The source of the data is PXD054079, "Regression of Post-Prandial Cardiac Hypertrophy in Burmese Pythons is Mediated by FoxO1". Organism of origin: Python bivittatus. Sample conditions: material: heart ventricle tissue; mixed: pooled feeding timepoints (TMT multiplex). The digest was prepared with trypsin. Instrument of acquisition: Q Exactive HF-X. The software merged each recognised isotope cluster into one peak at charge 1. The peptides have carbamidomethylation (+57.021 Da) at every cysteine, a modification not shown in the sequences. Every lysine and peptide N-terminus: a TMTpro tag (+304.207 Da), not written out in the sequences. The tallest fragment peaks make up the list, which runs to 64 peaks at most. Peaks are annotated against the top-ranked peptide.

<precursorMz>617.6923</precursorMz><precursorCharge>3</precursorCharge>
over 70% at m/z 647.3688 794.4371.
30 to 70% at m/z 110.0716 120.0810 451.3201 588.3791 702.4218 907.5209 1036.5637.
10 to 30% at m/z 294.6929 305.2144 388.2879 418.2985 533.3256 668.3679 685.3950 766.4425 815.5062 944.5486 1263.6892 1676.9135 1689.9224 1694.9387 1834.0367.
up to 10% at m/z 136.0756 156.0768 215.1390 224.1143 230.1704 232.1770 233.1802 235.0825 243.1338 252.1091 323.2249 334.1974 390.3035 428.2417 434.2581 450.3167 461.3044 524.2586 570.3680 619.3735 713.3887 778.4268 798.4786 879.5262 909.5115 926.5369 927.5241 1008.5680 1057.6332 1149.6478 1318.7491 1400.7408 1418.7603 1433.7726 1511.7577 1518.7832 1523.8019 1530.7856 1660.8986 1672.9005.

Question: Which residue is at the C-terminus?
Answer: K (lysine).

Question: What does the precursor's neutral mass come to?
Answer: 1850.055 Da, where the mass equals 3 times (m/z − 1.00728).

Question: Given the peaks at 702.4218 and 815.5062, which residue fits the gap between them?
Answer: A gap of 113.0844 fits leucine or isoleucine (L/I), residue mass 113.0841.

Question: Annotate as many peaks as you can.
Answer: [(451.3201, "y(1)+"), (588.3791, "y(2)+"), (294.6929, "y(2)++"), (702.4218, "y(3)+"), (815.5062, "y(4)+"), (944.5486, "y(5)+"), (1057.6332, "y(6)+"), (1318.7491, "y(8)+"), (1433.7726, "y(9)+"), (418.2985, "b(1)+"), (533.3256, "b(2)+"), (647.3688, "b(3)+"), (794.4371, "b(4)+"), (907.5209, "b(5)+"), (1036.5637, "b(6)+"), (1149.6478, "b(7)+"), (1263.6892, "b(8)+"), (1400.7408, "b(9)+"), (570.3680, "y(2)-H2O+"), (685.3950, "y(3)-NH3+"), (798.4786, "y(4)-NH3+"), (926.5369, "y(5)-H2O+"), (927.5241, "y(5)-NH3+"), (390.3035, "a(1)+"), (619.3735, "a(3)+"), (766.4425, "a(4)+"), (879.5262, "a(5)+"), (1008.5680, "a(6)+"), (215.1390, "int LE-CO"), (224.1143, "int NH-CO"), (243.1338, "int LE"), (252.1091, "int NH"), (110.0716, "imm(H)"), (120.0810, "imm(F)"), (305.2144, "intact tag")]

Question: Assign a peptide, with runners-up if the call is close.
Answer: LDNFLELNHK
Chance of being right: 99%
Also possible: none close

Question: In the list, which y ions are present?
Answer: y1, y2, y3, y4, y5, y6, y8 and y9.